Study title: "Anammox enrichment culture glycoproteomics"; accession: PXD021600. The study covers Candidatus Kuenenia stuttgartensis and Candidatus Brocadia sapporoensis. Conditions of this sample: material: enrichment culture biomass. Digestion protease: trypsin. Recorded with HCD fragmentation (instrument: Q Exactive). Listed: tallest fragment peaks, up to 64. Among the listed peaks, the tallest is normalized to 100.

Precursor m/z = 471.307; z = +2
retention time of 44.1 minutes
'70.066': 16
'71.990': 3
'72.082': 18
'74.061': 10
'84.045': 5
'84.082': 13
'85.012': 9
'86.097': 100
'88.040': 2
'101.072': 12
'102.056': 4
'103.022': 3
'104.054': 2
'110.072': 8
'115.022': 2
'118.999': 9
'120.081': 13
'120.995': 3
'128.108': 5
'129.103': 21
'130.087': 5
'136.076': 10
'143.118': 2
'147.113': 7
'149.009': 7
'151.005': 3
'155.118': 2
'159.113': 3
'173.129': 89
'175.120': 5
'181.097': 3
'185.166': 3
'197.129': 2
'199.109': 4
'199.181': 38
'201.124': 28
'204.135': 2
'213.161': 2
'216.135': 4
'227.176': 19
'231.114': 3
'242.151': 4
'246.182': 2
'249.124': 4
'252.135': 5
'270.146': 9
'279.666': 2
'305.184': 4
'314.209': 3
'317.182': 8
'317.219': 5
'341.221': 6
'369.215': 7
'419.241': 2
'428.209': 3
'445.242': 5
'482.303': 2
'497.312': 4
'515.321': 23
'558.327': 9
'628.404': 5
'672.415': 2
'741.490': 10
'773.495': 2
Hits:
* TVLLPTAVK	confident
Modified residues: none | Elemental formula: C44H80N10O12 | Calculated mass: 940.5957 Da | Matched intensity: 72% | Backbone bonds with an ion: 6 of 8 | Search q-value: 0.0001 | Protein's organism: Kuenenia stuttgartiensis | Measured neutral mass: 940.599 Da
Peak assignments:
70.07 immonium P
72.08 immonium V
74.06 a1
84.08 immonium K-NH3
86.10 immonium L/I
129.10 y1-H2O
130.09 y1-NH3
147.11 y1
173.13 a2
181.10 PT-H2O internal
185.17 VL-CO internal
199.11 PT internal
199.18 LL-CO internal
201.12 b2
213.16 VL internal
227.18 LL internal
246.18 y2
252.14 PTA-H2O internal
270.15 PTA internal
314.21 b3
317.22 y3
369.22 PTAV internal
497.31 y5-H2O
515.32 y5
628.40 y6
741.49 y7